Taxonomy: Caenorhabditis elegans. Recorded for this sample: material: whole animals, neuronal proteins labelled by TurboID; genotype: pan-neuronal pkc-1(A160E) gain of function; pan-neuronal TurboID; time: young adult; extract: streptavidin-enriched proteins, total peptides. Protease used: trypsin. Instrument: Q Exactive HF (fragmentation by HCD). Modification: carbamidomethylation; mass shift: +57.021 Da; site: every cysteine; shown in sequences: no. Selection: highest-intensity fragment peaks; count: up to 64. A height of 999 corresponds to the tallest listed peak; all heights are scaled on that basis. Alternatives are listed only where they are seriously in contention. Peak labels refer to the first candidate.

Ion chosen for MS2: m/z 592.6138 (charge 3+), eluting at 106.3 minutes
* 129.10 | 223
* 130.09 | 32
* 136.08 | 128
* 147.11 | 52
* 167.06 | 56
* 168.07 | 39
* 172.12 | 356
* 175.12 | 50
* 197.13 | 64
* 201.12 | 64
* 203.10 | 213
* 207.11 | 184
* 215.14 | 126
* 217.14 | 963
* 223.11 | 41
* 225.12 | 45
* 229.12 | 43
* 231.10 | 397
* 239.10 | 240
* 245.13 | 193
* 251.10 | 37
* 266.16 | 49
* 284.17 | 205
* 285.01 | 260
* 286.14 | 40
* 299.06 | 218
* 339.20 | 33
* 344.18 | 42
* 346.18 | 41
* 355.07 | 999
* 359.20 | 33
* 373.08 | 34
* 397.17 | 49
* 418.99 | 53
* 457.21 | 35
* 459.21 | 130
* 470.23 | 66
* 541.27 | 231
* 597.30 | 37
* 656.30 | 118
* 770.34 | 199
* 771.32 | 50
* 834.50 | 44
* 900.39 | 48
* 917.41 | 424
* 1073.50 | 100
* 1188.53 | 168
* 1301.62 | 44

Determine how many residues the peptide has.
16 amino acid residues.

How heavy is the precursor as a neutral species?
Neutral mass = 3 × (m/z − 1.00728) = 1774.820 Da.

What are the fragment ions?
m/z 147.11: y1
m/z 284.17: y2
m/z 207.11: y3^2+
m/z 470.23: y4
m/z 541.27: y5
m/z 656.30: y6
m/z 770.34: y7
m/z 917.41: y8
m/z 459.21: y8^2+
m/z 1073.50: y10
m/z 1188.53: y11
m/z 1301.62: y12
m/z 245.13: b2
m/z 346.18: b3
m/z 129.10: y1-H2O
m/z 130.09: y1-NH3
m/z 266.16: y2-H2O
m/z 900.39: y8-NH3
m/z 457.21: b4-H2O
m/z 217.14: a2
m/z 197.13: int LT-H2O
m/z 201.12: int LD-CO
m/z 203.10: int TE-CO
m/z 215.14: int LT
m/z 229.12: int LD
m/z 231.10: int TE
m/z 286.14: int LDG
m/z 344.18: int LTE

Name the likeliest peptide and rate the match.
1) MLTELDGVFNDAGEHK | 0.99